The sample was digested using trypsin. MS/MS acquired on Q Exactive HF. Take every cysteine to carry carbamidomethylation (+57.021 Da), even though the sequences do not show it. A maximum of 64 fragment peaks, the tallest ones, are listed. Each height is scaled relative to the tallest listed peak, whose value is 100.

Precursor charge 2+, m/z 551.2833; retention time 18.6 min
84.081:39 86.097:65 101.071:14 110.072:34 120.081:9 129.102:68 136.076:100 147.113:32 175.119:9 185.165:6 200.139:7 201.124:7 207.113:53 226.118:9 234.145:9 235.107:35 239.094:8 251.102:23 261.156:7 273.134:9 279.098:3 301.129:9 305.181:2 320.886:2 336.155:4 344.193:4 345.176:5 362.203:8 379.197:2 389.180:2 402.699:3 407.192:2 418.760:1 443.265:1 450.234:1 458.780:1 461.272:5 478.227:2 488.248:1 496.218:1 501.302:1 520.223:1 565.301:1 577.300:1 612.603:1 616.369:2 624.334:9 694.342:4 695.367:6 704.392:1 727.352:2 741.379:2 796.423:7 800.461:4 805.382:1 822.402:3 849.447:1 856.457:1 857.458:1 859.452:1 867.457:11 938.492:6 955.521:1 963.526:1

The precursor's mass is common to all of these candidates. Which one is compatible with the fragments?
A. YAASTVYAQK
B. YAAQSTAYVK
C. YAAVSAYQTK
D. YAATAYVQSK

Candidate D.

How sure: very strong
Fragment annotation:
136.08 immonium Y
129.10 y1-H2O
207.11 a2
84.08 immonium K-NH3
235.11 b2
147.11 y1
101.07 immonium Q
867.46 y8
624.33 y5
234.15 y2
362.20 y3
796.42 y7
695.37 y6
938.49 y9
461.27 y4
345.18 y3-NH3
344.19 y3-H2O
336.16 internal-TAY
407.19 b4
379.20 a4
389.18 b4-H2O
478.23 b5
849.45 y8-H2O
443.27 y4-H2O
450.23 a5